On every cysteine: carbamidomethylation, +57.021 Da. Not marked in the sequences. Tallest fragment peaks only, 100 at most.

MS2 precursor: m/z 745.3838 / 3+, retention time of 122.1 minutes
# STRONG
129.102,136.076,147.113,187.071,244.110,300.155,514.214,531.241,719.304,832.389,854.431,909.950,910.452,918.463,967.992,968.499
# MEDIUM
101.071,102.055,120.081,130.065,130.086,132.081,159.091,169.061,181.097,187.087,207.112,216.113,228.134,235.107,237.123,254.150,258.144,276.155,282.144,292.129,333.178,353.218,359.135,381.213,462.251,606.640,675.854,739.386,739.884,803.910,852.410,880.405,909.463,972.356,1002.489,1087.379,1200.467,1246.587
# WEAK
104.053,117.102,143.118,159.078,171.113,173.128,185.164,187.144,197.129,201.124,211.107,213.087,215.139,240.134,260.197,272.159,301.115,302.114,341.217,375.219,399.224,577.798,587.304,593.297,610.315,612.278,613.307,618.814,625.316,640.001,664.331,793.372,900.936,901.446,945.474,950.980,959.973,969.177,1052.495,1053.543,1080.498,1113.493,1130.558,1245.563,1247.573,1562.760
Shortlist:
1. EGIVQTEQIRSLSEAMSVEK - almost certain, 99%
Modifications: none | Molecular formula: C93H160N26O35S | Theoretical neutral mass: 2233.1260 Da | Precursor error: +1.6 ppm | Bond coverage: 15 of 19 | Protein match: Parafibromin (CDC73, Q6P1J9) | Location: 162-181
Fragment assignments: 101.071 is Q immonium, 102.055 is a1, 104.053 is M immonium, 129.102 is y1-H2O, 130.086 is y1-NH3, 143.118 is internal GI-CO, 147.113 is y1, 159.078 is a2, 169.061 is b2-H2O, 171.113 is internal GI, 173.128 is internal SL-CO, 187.071 is b2, 201.124 is internal SL, 228.134 is internal VQ, 258.144 is y2-H2O, 272.159 is a3, 276.155 is y2, 282.144 is b3-H2O, 300.155 is b3, 341.217 is internal IVQ, 375.219 is y3, 381.213 is b4-H2O, 399.224 is b4, 462.251 is y4, 593.297 is y5, 610.315 is b6-H2O, 618.814 is y11²⁺, 664.331 is y6, 739.386 is y13²⁺, 739.884 is y13²⁺ iso1, 793.372 is y7, 803.910 is y14²⁺, 854.431 is y15²⁺, 880.405 is y8, 909.463 is y16-H2O²⁺, 909.950 is y16-NH3²⁺, 910.452 is y16-NH3²⁺ iso1, 918.463 is y16²⁺, 967.992 is y17²⁺, 968.499 is y17²⁺ iso1

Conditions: Derived from Homo sapiens. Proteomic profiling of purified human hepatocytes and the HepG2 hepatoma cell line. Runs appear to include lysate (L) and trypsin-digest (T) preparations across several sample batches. Experimental condition: method: Q Exactive, LC-MS/MS. The protein sample was treated with trypsin for digestion. Fragmentation: HCD.